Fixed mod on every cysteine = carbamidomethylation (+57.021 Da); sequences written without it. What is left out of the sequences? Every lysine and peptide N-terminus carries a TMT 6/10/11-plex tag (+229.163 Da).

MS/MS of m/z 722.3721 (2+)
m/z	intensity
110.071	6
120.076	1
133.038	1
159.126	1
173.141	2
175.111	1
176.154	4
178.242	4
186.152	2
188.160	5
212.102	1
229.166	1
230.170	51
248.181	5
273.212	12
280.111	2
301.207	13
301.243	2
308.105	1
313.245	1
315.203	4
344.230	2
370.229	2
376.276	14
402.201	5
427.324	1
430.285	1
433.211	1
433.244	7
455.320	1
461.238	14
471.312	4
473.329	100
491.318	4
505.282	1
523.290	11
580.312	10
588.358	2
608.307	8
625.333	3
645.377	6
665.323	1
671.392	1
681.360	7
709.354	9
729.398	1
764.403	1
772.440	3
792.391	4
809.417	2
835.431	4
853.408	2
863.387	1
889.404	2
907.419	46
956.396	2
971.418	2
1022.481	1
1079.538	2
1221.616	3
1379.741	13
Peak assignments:
* 473.33 = y2
* 230.17 = cleaved tag
* 907.42 = b6-64
* 376.28 = y1
* 461.24 = b2
* 301.21 = b1
* 273.21 = a1
* 580.31 = a3
* 709.35 = b4
* 608.31 = b3
* 433.24 = a2
* 681.36 = a4
* 792.39 = b5-64
* 772.44 = y5-64
* 280.11 = internal CF-28
* 971.42 = b6
* 588.36 = y3
* 1079.54 = y7-64
* 308.11 = internal CF
* 671.39 = y4-64
* 455.32 = y2-18
First choice: ACFTM[+15.9949]DPK
Conf.: 0.99
Also possible: nothing close
PTMs: oxidation on M5
Molecular formula: C57[13C]8H104N12[15N]2O18S2
Precursor error: -0.5 ppm
Matched intensity: 73%
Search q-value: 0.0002
Measured neutral mass: 1442.730 Da
Order taken from the database: none

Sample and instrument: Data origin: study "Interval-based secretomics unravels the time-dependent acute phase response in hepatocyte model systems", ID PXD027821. Species sampled: Homo sapiens. Secretomes dried, processed by SP3, digested with trypsin/LysC, TMT-labelled, pooled, high-pH reversed-phase fractionated into 8 fractions; nanoLC C18 50 cm, DDA on Q Exactive Plus or Orbitrap Fusion Lumos. Sample details: material: secretome (cell culture supernatant). Digestion of the proteins employed trypsin.